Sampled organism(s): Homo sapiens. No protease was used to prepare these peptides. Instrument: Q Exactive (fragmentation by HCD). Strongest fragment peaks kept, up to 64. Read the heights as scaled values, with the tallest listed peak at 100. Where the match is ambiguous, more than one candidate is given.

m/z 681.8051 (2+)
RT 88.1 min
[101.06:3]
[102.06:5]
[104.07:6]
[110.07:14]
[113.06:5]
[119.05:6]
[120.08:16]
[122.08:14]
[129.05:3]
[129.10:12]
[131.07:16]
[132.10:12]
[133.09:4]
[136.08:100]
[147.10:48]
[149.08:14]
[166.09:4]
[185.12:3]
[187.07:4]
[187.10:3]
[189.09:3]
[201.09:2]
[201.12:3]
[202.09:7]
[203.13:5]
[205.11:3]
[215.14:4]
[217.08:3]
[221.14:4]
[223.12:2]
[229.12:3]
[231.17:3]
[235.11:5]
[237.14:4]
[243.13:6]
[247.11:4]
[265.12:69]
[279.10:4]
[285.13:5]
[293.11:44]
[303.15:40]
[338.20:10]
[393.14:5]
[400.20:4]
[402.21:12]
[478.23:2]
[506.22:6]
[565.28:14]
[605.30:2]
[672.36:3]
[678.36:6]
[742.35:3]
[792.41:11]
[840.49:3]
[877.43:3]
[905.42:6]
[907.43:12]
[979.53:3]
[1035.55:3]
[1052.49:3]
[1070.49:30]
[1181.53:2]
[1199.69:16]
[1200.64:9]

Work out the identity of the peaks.
136.08	imm(Y)
265.12	a_2
293.11	b_2
303.15	y_2
1070.49	y_8
120.08	imm(F)
565.28	y_4
110.07	imm(H)
907.43	y_7
402.21	y_3
792.41	y_6
506.22	int YDNL
678.36	y_5
393.14	int YDN
102.06	imm(E)
285.13	y_2-H2O
166.09	y_1
237.14	int VH
400.20	int YVH
279.10	int YD
1052.49	y_8-H2O
1181.53	y_9-H2O

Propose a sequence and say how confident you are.
YEYDNLYVHF
Confidence: secure
Alternatives: none in contention